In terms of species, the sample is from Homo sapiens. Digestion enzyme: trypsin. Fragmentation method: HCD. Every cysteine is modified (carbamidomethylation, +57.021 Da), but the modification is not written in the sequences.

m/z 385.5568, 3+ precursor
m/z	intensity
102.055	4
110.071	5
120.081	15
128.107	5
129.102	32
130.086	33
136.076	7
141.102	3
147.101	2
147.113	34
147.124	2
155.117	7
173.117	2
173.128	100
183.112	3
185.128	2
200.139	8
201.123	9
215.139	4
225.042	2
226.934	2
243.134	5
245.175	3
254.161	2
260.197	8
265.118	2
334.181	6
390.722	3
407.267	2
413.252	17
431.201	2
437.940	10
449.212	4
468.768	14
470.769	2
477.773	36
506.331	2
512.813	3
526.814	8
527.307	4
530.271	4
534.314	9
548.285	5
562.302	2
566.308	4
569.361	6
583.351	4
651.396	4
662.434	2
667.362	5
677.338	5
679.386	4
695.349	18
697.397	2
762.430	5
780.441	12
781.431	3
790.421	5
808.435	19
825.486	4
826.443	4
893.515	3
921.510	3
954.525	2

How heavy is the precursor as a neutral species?
The expression (m/z − 1.00728) × 3 evaluates to 1153.649 Da.

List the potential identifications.
SLEYRVFLK (confident)

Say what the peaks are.
m/z 102.055: imm. E
m/z 120.081: imm. F
m/z 129.102: y1-H2O
m/z 130.086: y1-NH3
m/z 136.076: imm. Y
m/z 147.113: y1
m/z 173.128: a2
m/z 183.112: b2-H2O
m/z 201.123: b2
m/z 215.139: internal-LE-CO
m/z 243.134: internal-LE
m/z 260.197: y2
m/z 407.267: y3
m/z 413.252: y6++
m/z 431.201: internal-EYR-H2O
m/z 449.212: internal-EYR
m/z 468.768: y7-H2O++
m/z 477.773: y7++
m/z 506.331: y4
m/z 534.314: y8++
m/z 548.285: internal-EYRV
m/z 566.308: internal-YRVF
m/z 662.434: y5